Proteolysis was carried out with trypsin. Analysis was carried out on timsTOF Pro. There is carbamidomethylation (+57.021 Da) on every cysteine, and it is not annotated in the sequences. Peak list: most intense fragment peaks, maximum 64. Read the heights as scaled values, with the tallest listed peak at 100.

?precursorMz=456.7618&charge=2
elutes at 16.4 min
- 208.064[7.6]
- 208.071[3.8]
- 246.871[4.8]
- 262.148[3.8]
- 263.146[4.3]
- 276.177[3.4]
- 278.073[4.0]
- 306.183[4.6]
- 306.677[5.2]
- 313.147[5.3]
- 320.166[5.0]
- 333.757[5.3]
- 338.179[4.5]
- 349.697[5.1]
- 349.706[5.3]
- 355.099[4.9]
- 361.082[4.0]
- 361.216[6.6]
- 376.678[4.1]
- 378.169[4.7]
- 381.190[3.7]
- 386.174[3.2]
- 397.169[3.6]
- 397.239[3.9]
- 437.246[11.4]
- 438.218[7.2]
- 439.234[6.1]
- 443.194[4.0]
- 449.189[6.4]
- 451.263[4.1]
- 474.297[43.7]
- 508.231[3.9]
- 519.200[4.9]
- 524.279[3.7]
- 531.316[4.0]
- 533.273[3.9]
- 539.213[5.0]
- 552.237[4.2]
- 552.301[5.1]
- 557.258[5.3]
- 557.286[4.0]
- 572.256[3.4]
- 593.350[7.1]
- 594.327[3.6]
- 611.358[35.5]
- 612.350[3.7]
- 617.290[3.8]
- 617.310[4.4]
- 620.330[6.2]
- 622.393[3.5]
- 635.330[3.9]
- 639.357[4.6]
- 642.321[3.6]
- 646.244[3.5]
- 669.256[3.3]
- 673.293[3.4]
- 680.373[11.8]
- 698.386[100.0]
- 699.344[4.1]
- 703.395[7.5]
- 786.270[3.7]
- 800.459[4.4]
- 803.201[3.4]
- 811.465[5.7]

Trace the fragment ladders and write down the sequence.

Precursor m/z 456.7618 at 2+ works out to 911.509 Da neutral mass.

Series: y; read from: C-terminus; start: water plus a proton (19.018):
y2 262.148: +243.130 = tentatively D + K, or R + S, order unknown
y3 361.216: +99.068 = V
y4 474.297: +113.081 = L/I
y5 611.358: +137.061 = H
y6 698.386: +87.028 = S
y7 811.465: +113.079 = L/I
Last y ion to MH+: 101.05 = T

b series read N-terminus first; origin at a proton (1.007):
b(n) 439.234: +438.227 = an open gap
b(n) 552.301: +113.067 = L/I
Beyond the last b ion, up to the whole peptide (MH+, less water): 342.20 = an open gap

Result: TLSHLV(243.130 Da), incomplete where a mass is shown. Each L may be isoleucine.

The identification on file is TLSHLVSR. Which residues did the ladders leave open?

- SR: calculated 243.133, observed 243.130
The peptide's calculated mass is 911.519 Da.

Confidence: 0.99
Peak labels: y2 at 262.148, y3 at 361.216, y4 at 474.297, y5 at 611.358, y5 2+ at 306.183, y6 at 698.386, y6 2+ at 349.697, y7 at 811.465, b4 at 439.234, b5 at 552.301, y5-H2O at 593.350, y5-NH3 at 594.327, y6-H2O at 680.373, y7-H2O 2+ at 397.239, internal-LSH-H2O at 320.166, internal-LSH at 338.179, internal-SHLV at 437.246, internal-LSHL at 451.263